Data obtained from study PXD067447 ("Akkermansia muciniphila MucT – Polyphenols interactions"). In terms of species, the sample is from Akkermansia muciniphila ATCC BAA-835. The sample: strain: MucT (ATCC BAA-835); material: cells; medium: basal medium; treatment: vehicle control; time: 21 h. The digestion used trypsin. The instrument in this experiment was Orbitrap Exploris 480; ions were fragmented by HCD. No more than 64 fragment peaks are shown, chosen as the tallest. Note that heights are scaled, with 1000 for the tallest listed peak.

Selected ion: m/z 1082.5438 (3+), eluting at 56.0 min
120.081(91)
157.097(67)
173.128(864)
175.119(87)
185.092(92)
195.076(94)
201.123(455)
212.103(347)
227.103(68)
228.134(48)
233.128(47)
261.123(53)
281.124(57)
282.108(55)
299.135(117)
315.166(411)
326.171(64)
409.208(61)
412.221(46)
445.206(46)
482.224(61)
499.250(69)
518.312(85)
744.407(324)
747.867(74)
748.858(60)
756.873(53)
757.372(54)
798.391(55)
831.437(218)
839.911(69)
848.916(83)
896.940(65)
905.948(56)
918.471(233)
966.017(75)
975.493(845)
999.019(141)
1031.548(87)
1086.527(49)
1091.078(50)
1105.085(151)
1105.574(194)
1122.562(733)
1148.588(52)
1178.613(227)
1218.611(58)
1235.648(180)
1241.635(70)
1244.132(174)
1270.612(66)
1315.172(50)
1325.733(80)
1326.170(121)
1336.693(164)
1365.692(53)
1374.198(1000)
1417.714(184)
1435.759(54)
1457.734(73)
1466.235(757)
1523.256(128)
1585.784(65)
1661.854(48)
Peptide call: SINPSPYMFFMRLPEVTLFGSSPELMVR [near certain]
Precursor error: -0.8 ppm | Intensity explained: 84% | Source protein: Anthranilate synthase (Amuc_1531, B2ULG5) | Protein positions: 235-262 | Organism: Akkermansia muciniphila
Matched peaks:
y1+: 175.12
y4+: 518.31
y6+: 744.41
y7+: 831.44
y8+: 918.47
y9+: 975.49
y10+: 1122.56
y11+: 1235.65
y12+: 1336.69
y13+: 1435.76
y15+: 1661.85
y17++: 966.02
y18++: 1031.55
y19++: 1105.09
y20++: 1178.61
y21++: 1244.13
y23++: 1374.20
y24++: 1417.71
y25++: 1466.24
y26++: 1523.26
b2+: 201.12
b3+: 315.17
b4+: 412.22
b5+: 499.25
y11-NH3+: 1218.61
y23-NH3++: 1365.69
y25-NH3++: 1457.73
b5-NH3+: 482.22
b15-H2O++: 896.94
a2+: 173.13
internal PS-CO: 157.10
internal PS: 185.09
internal NP: 212.10
internal PE: 227.10
internal IN: 228.13
internal PY-CO: 233.13
internal PY: 261.12
internal NPS-H2O: 281.12
internal NPS: 299.14
internal PEV: 326.17
internal PSPY: 445.21
immonium F: 120.08